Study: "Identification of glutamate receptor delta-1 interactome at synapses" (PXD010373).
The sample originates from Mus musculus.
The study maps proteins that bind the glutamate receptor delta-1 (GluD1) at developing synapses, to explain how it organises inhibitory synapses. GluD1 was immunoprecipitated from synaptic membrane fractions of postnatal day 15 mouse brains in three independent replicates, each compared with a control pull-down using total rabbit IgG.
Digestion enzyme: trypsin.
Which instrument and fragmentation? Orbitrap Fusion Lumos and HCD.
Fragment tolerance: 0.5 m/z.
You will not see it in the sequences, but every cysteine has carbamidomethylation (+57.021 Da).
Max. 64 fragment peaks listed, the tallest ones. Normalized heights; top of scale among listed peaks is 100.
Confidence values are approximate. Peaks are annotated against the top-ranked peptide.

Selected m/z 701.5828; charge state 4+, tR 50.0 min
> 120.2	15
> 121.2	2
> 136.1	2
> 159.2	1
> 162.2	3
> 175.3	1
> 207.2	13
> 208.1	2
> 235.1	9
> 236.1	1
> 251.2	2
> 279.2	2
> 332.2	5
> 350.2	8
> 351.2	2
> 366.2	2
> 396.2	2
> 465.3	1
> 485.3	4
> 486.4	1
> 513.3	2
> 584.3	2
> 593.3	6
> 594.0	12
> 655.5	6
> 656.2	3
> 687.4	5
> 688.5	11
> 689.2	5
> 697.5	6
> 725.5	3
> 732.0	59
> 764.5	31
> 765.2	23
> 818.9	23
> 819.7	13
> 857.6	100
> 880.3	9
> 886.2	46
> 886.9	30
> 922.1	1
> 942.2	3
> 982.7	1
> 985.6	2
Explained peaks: Imm-F at 120.2 | Imm-Y at 136.1 | a2 at 207.2 | b2 at 235.1 | b3-H2O at 332.2 | b3 at 350.2 | b3 isotope at 351.2 | a4 at 485.3 | b4 at 513.3 | y16^3+ at 655.5 | y5 at 687.4 | y17^3+ at 688.5 | y19^3+ at 764.5 | y20^3+ at 818.9 | y21^3+ at 857.6 | y22-H2O^3+ or y14-H2O^2+ at 880.3 | y22^3+ at 886.2
Peptide matches: {"FSDYVEVADAQDYDRRADKPWTR": "90%"}
Share of listed intensity explained: 61%; Cleavages seen: 7 of 22; Protein match: Phosphatase and actin regulator 1 (Phactr1, Q2M3X8); Protein's organism: Mus musculus; Neutral mass: 2802.302 Da